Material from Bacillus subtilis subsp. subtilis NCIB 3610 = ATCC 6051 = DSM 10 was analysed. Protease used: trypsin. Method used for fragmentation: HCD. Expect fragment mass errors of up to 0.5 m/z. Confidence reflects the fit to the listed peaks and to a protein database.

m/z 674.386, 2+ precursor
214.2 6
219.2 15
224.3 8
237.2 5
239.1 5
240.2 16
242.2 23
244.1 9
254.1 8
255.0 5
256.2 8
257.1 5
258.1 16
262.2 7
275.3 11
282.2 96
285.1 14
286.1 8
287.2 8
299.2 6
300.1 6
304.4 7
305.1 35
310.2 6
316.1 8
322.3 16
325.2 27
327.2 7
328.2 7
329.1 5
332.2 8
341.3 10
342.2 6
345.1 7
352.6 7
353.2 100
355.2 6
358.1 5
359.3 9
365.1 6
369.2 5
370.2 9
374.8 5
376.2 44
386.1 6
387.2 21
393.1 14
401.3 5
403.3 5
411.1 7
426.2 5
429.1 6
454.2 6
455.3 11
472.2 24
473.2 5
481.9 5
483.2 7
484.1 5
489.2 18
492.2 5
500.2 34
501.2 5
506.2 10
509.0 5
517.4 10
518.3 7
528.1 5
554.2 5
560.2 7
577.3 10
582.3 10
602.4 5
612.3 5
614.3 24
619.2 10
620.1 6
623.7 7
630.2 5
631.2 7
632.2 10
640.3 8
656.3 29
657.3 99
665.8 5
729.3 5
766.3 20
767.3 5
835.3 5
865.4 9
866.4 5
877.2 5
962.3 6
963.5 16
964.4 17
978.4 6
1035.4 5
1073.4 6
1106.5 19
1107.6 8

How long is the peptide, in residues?
Length: 12 residues.

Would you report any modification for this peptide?
No, there is none to report.

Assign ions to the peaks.
y2	275.3
y5	619.2
y6	766.3
y7	865.4
y8	978.4
y10	1106.5
b2	242.2
b3	299.2
b4	370.2
b5	483.2
b6	582.3
b7	729.3
y2-NH3	258.1
y3-NH3	387.2
y4-H2O	500.2
b2-H2O	224.3
b3-NH3	282.2
b4-NH3	353.2
a2	214.2
a5	455.3
y6 13C	767.3
y7 13C	866.4
y10 13C	1107.6

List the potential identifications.
KLGALVFTNEQK
Assignment confidence: 99%

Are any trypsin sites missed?
After K1; 1 in total.

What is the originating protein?
Dephospho-CoA kinase (coaE, O34932), residues 69 to 80.